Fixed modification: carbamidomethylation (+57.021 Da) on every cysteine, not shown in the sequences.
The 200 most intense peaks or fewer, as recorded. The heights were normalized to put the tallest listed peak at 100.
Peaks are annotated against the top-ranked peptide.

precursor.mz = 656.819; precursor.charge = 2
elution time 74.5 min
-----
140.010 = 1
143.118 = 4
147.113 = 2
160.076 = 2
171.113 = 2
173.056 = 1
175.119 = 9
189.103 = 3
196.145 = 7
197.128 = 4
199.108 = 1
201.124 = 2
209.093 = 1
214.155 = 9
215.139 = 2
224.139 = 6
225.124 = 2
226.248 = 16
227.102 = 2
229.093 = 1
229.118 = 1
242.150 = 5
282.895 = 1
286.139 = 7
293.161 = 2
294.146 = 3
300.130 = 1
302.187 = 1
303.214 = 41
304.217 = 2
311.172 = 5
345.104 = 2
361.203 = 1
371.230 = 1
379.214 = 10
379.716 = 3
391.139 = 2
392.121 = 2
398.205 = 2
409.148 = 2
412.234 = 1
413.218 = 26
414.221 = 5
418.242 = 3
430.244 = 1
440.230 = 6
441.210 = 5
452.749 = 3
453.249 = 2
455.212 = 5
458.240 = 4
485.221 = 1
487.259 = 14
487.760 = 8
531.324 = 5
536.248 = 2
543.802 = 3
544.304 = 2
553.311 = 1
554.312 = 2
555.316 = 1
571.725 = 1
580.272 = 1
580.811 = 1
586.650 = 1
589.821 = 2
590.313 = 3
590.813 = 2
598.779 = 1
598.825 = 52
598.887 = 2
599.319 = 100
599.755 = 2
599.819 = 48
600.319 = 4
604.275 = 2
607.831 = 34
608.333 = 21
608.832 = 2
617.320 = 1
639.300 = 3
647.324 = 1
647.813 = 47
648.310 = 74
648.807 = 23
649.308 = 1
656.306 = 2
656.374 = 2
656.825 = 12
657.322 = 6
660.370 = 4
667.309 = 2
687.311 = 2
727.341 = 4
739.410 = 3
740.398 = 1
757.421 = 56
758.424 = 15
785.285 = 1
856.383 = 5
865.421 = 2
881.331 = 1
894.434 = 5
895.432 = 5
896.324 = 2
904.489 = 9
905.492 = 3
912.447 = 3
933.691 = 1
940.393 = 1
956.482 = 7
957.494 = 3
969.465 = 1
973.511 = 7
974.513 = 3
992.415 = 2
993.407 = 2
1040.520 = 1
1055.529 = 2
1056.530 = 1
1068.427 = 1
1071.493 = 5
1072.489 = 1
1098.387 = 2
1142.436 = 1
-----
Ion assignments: {"175.119": "y1 +R", "303.214": "y2 +K", "418.242": "y3 +D", "531.324": "y4 +L", "660.370": "y5 +E", "757.421": "y6 +P", "379.214": "y6++", "904.489": "y7 +F", "452.749": "y7++", "1071.493": "y8 +S(ph)", "536.248": "y8++", "242.150": "b2 +QL", "409.148": "b3 +S(ph)", "739.410": "y6-H2O", "740.398": "y6-NH3", "973.511": "y8-H3PO4", "487.259": "y8-H3PO4++", "543.802": "y9-H3PO4++", "224.139": "b2-H2O", "225.124": "b2-NH3", "311.172": "b3-H3PO4", "391.139": "b3-H2O", "392.121": "b3-NH3", "458.240": "b4-H3PO4", "912.447": "b8-H3PO4", "992.415": "b8-H2O", "214.155": "a2", "607.831": "p-H3PO4++", "647.813": "p-H2O++", "648.310": "p-NH3++", "199.108": "PE-CO internal", "201.124": "LD-CO internal", "209.093": "PE-H2O internal", "227.102": "PE internal", "229.118": "LD internal", "455.212": "PELD internal", "304.217": "y2 13C", "379.716": "y6++ 13C", "453.249": "y7++ 13C", "487.760": "y8-H3PO4++ 13C", "544.304": "y9-H3PO4++ 13C", "608.333": "p-H3PO4++ 13C", "608.832": "p-H3PO4++ 13C2", "648.807": "p-NH3++ 13C", "649.308": "p-NH3++ 13C2", "758.424": "y6 13C", "905.492": "y7 13C", "974.513": "y8-H3PO4 13C", "1072.489": "y8 13C"}
Suggested sequence: QLS(ph)FPELDKR
Chance of being right: 99%
Modifications: phosphorylation on S3

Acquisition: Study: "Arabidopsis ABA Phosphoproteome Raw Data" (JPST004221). Source species: Arabidopsis thaliana. Conditions of this sample: strain: Col-0; genotype: wild type; material: root; treatment: abscisic acid (ABA); dose: 50 µM; time: 0 min; extract: phosphopeptide enrichment (HAMMOC). Proteolytic enzyme: trypsin. The instrument was Q Exactive, and the fragmentation method was HCD.